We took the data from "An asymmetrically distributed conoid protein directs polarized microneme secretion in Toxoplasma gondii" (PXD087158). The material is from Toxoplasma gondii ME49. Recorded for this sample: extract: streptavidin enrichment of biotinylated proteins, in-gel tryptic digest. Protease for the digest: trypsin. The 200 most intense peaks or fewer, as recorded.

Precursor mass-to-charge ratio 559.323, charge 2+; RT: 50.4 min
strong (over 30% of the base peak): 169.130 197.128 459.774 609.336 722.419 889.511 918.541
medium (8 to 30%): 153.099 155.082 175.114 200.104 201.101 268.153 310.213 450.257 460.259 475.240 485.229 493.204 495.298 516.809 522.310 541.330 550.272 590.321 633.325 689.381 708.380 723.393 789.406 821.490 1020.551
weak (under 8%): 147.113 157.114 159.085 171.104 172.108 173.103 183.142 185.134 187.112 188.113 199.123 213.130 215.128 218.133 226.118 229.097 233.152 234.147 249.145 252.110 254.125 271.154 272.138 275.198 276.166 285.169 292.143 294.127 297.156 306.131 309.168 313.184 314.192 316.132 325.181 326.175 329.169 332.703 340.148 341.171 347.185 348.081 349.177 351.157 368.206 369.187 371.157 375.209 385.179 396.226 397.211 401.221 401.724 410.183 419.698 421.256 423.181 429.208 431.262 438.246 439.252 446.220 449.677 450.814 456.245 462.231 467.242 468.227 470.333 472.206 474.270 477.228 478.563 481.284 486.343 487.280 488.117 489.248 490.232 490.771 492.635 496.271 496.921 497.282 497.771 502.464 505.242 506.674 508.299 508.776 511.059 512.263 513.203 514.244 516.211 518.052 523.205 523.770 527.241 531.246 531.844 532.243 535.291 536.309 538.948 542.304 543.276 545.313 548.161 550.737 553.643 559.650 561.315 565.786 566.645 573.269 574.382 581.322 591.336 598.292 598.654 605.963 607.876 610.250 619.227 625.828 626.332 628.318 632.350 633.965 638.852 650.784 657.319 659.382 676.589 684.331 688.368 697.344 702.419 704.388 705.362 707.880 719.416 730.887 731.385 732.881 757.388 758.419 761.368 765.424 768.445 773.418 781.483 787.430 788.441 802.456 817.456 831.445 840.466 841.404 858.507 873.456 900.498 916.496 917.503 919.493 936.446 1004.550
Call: AGAPVLSTFVR, 99%
Chemical formula: C51H84N14O14
Monoisotopic mass: 1116.6291 Da
Share of listed intensity explained: 27%
Bond coverage: 7 of 10
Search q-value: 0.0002
From protein: Arginine decarboxylase (TGME49_280700, A0A125YK43)
Location: 392-402
Taxon: Toxoplasma gondii
Observed mass: 1116.631 Da
Residues the ladder does not order: A1-G2, F9-R11
Peak identities:
459.774 y8^2
722.419 y6
918.541 y8
609.336 y5
821.490 y7
522.310 y4
310.213 internal PVL
200.104 b3
495.298 y9^2
297.156 b4
396.226 b5
591.336 y5-18
421.256 y3
226.118 internal GAP